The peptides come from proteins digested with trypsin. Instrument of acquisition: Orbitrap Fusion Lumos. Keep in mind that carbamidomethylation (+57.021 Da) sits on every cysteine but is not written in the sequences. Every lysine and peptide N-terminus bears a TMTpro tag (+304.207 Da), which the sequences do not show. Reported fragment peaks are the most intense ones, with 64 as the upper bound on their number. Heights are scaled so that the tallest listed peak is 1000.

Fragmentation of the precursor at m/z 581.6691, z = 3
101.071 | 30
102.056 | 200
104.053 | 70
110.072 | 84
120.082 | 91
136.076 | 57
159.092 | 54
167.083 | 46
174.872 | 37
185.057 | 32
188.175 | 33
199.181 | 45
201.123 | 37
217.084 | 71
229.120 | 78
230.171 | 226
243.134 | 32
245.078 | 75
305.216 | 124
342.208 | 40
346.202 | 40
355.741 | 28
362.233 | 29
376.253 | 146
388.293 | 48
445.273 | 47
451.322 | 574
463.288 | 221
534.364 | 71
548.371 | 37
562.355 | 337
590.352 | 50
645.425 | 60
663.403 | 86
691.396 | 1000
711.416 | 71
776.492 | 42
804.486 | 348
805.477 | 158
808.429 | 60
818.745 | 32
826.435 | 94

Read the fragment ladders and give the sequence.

The precursor, m/z 581.6691 with charge state 3+, has neutral mass 1741.985 Da.

y ladder as read from the C-terminus, with water plus a proton (19.018) as the base:
y1 451.322: +432.304 = K(+304.21)
y3 711.416: +260.094 = a mass that would fit E + M
y4 826.435: +115.019 = D
Step from the final y ion to the whole peptide (MH+): 916.56 = a gap, not read here

b ions, from the N-terminus, starting at a proton (1.007):
b1 376.253: +375.246 = A with the terminal +304.21
b2 463.288: +87.035 = S
b3 562.355: +99.067 = V
b4 691.396: +129.041 = E
b5 804.486: +113.090 = L/I

Given the precursor mass, the b ion at 804.486 and the y ion at 826.435 break bonds that are 113.08 apart: L/I

Putting the steps together: ASVELLD<gap 260.094>K. This is not a full sequence. Read L as L or I.

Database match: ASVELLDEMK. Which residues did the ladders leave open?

- EM: calculated 260.083, observed 260.094
Calculated mass 1741.978 Da; observed 1741.985 Da.

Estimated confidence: very strong, 99%
Fragment assignments: 451.322 y1, 711.416 y3, 826.435 y4, 376.253 b1, 463.288 b2, 562.355 b3, 691.396 b4, 804.486 b5, 808.429 y4-H2O, 445.273 b2-H2O, 534.364 a3, 663.403 a4, 776.492 a5, 201.123 int(VE-CO), 217.084 int(DE-CO), 229.120 int(VE), 243.134 int(EL), 245.078 int(DE), 102.056 Imm-E, 104.053 Imm-M, 305.216 intact tag